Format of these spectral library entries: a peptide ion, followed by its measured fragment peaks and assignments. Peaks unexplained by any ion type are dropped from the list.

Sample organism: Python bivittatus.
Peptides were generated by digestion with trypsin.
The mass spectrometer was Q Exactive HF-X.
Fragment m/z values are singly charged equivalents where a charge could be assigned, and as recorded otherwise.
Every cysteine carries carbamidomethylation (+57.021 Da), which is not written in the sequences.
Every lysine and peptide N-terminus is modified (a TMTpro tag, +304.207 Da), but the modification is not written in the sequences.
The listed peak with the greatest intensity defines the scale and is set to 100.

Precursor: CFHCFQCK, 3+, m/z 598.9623
- (110.072, 100.00) = imm. H
- (120.081, 18.62) = imm. F
- (257.139, 4.19) = int(FH-28)
- (280.111, 19.14) = int(CF-28)
- (285.134, 3.67) = int(FH)
- (298.097, 4.02) = int(HC)
- (305.214, 13.70) = intact tag
- (308.106, 5.19) = int(CF)
- (436.165, 4.19) = int(CFQ)
- (437.250, 4.50) = a1
- (445.164, 2.84) = int(FHC)
- (451.320, 45.14) = y1
- (465.245, 39.55) = b1
- (584.319, 19.52) = a2
- (592.286, 2.70) = y6^2+
- (592.767, 5.77) = b6^2+
- (611.350, 49.41) = y2
- (612.314, 61.33) = b2
- (721.376, 88.62) = a3
- (739.409, 19.69) = y3
- (749.372, 76.86) = b3
- (881.407, 53.12) = a4
- (886.477, 21.58) = y4
- (909.403, 44.82) = b4
- (1028.476, 10.49) = a5
- (1046.509, 14.60) = y5
- (1056.472, 10.97) = b5
- (1794.866, 6.29) = precursor
Posterior probability: 99%

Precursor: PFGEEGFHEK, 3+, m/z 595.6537
- (110.072, 100.00) = imm. H
- (120.081, 40.48) = imm. F
- (187.071, 6.90) = int(GE)
- (239.114, 4.28) = int(HE-28)
- (249.098, 2.98) = int(HE-18)
- (257.140, 5.05) = int(FH-28)
- (267.108, 8.62) = int(HE)
- (285.135, 4.87) = int(FH)
- (305.214, 21.52) = intact tag
- (342.156, 2.83) = int(GFH)
- (451.320, 55.08) = y1
- (521.341, 5.26) = a2
- (549.336, 17.03) = b2
- (562.352, 10.85) = y2-18
- (580.363, 58.94) = y2
- (606.357, 16.26) = b3
- (707.406, 6.16) = a4
- (717.421, 67.92) = y3
- (735.400, 28.64) = b4
- (836.447, 3.45) = a5
- (864.440, 16.33) = b5
- (864.491, 6.40) = y4
- (893.472, 4.12) = a6
- (921.460, 45.90) = b6
- (921.511, 5.85) = y5
- (1032.545, 5.85) = y6-18
- (1040.536, 24.02) = a7
- (1050.551, 8.07) = y6
- (1068.532, 34.79) = b7
- (1177.596, 8.58) = a8
- (1205.590, 7.87) = b8
- (1236.617, 9.82) = y8
- (1334.635, 6.76) = b9
- (1383.682, 3.35) = y9
- (1784.946, 24.12) = precursor
Posterior probability: 99%

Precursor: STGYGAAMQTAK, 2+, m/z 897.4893
- (305.214, 10.80) = intact tag
- (392.246, 12.63) = b1
- (451.320, 22.46) = y1
- (493.294, 6.04) = b2
- (522.357, 12.65) = y2
- (550.316, 5.87) = b3
- (623.405, 14.86) = y3
- (685.384, 6.68) = a4
- (713.378, 10.53) = b4
- (734.437, 4.24) = y4-17
- (751.464, 8.38) = y4
- (770.400, 8.64) = b5
- (813.442, 3.81) = a6
- (841.437, 16.47) = b6
- (882.505, 10.73) = y5
- (912.474, 19.47) = b7
- (953.541, 9.46) = y6
- (1024.579, 3.43) = y7
- (1043.514, 11.61) = b8
- (1081.600, 11.14) = y8
- (1171.574, 11.81) = b9
- (1272.620, 7.03) = b10
- (1301.686, 4.64) = y10
- (1325.644, 3.99) = b11-18
- (1343.658, 5.83) = b11
- (1402.731, 5.17) = y11
- (1793.973, 100.00) = precursor
Posterior probability: 99%

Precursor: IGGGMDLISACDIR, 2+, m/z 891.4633
- (158.092, 3.67) = y1-17
- (175.119, 25.77) = y1
- (201.123, 2.10) = int(IS)
- (271.176, 4.31) = y2-17
- (276.065, 2.63) = int(CD)
- (288.203, 100.00) = y2
- (305.214, 21.47) = intact tag
- (390.304, 16.31) = a1
- (418.298, 29.70) = b1
- (465.245, 8.75) = y8-18^2+
- (475.320, 5.36) = b2
- (532.342, 3.68) = b3
- (589.363, 3.48) = b4
- (634.298, 3.09) = y5
- (720.405, 2.88) = b5
- (721.329, 6.91) = y6
- (834.414, 3.57) = y7
- (835.430, 22.64) = b6
- (947.502, 50.44) = y8
- (1061.599, 9.80) = b8
- (1062.523, 3.14) = y9
- (1250.584, 3.37) = y11
- (1307.608, 4.27) = y12
- (1364.630, 29.23) = y13
- (1494.727, 11.92) = b12
Posterior probability: 99%

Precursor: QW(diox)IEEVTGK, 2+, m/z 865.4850
- (305.214, 50.18) = intact tag
- (405.278, 45.69) = a1
- (433.273, 100.00) = b1
- (451.320, 43.11) = y1
- (508.342, 56.56) = y2
- (609.389, 70.14) = y3
- (623.348, 7.33) = a2
- (633.332, 12.01) = b2-18
- (651.343, 15.29) = b2
- (708.458, 27.83) = y4
- (736.433, 6.61) = a3
- (764.427, 11.72) = b3
- (819.491, 5.52) = y5-18
- (837.501, 20.49) = y5
- (856.480, 11.45) = precursor-18^2+
- (856.975, 14.72) = precursor-17^2+
- (875.460, 5.88) = b4-18
- (893.468, 13.88) = b4
- (948.533, 6.24) = y6-18
- (966.543, 31.24) = y6
- (1004.499, 9.84) = b5-18
- (1022.510, 23.33) = b5
- (1079.628, 41.26) = y7
- (1103.572, 6.05) = b6-18
- (1121.579, 17.13) = b6
- (1222.629, 8.96) = b7
- (1280.676, 5.28) = y8-17
- (1297.688, 5.73) = y8
- (1729.959, 72.34) = precursor
Posterior probability: 90%